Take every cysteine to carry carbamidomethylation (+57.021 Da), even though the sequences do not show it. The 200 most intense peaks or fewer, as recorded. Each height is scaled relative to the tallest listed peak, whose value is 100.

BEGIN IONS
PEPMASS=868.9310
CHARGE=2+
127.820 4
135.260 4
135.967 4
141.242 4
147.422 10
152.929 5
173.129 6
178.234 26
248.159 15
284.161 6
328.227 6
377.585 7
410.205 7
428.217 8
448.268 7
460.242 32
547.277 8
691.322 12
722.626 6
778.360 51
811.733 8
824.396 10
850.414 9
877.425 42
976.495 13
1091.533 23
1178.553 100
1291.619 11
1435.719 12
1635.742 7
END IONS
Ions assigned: {"1178.553": "y12", "778.360": "y8", "877.425": "y9", "460.242": "y4", "1091.533": "y11", "248.159": "y2", "976.495": "y10", "691.322": "y7", "1435.719": "y15", "1291.619": "y13", "547.277": "y5", "428.217": "b5-H2O", "284.161": "b3-H2O", "173.129": "a2"}
Putative peptide: LSTGSISDVVSGSSPDTK (0.99)
Calculated monoisotopic mass: 1735.8476 Da; Mass error: -0.1 ppm; Intensity explained: 73%; Order not fixed by the main ion series: L1-T3, G4-S5, G12-S13, P15-D16, T17-K18

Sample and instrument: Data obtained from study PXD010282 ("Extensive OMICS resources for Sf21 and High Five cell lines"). Species in the dataset: Spodoptera frugiperda and Trichoplusia ni. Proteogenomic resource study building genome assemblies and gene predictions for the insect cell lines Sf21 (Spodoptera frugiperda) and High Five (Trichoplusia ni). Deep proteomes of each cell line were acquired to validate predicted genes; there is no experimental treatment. Experimental condition: strain: High Five; material: cells; extract: tryptic peptides, high pH reversed-phase prefractionated; method: MaxQuant Andromeda peak list, HCD FTMS. Proteolysis: trypsin. Where isotope peaks gave a fragment's charge, it was converted to its singly charged m/z.